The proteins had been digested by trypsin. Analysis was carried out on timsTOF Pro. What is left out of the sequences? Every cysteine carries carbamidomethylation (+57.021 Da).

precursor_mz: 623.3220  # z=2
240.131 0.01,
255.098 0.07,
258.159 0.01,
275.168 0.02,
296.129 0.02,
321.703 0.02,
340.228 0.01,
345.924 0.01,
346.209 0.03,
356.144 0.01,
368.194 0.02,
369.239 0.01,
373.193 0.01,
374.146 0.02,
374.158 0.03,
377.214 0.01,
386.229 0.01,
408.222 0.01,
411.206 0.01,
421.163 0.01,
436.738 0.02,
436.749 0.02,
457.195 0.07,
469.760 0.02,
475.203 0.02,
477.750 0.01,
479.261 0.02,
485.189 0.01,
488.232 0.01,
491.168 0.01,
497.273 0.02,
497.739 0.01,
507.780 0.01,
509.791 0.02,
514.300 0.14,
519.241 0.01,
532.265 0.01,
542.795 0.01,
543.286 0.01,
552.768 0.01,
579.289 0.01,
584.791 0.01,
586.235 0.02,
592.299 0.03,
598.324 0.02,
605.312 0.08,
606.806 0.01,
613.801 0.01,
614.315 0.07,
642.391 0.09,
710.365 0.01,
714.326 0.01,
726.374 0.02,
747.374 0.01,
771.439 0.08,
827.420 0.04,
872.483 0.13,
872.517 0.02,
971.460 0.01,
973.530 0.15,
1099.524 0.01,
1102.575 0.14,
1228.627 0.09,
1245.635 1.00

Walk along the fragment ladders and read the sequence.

In neutral form, the 2+ precursor at m/z 623.3220 has a mass of 1244.629 Da.

y series, read from the C-terminus, beginning at water plus a proton (19.018):
y2 275.168: +256.150 = possibly K + Q
y3 346.209: +71.041 = A
y5 514.300: +168.091 = possibly A + P
y6 642.391: +128.091 = K
y7 771.439: +129.048 = E
y8 872.483: +101.044 = T
y9 973.530: +101.047 = T
y10 1102.575: +129.045 = E
Step from the last y ion to MH+: 143.06 = T with the terminal +42.01

b ladder, starting at 1.007 for a proton, read from the N-terminus:
b 374.158: +373.151 = residues not identified by this step
b 475.203: +101.045 = T
b 971.460: +496.257 = residues not identified by this step
b 1099.524: +128.064 = Q
From the last b ion up to MH+ less water: 128.10 = K

Together the steps give [Acetyl]-TETTEK(168.091 Da)AQK, with each open stretch written as its mass.

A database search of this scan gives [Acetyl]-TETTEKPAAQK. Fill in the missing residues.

168.091 Da is PA, whose residues add up to 168.090.
Calculated mass 1244.625 Da; observed 1244.629 Da.

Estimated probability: 99%
Annotated peaks:
255.098  b2-H2O
275.168  y2
321.703  y6++
346.209  y3
356.144  b3-H2O
368.194  internal-PAAQ
374.158  b3
377.214  y7-H2O++
436.749  y8++
457.195  b4-H2O
475.203  b4
497.273  y5-NH3
514.300  y5
542.795  y10-H2O++
543.286  y10-NH3++
586.235  b5-H2O
614.315  precursor-H2O++
642.391  y6
714.326  b6-H2O
771.439  y7
872.483  y8
971.460  b9
973.530  y9
1099.524  b10
1102.575  y10
1245.635  precursor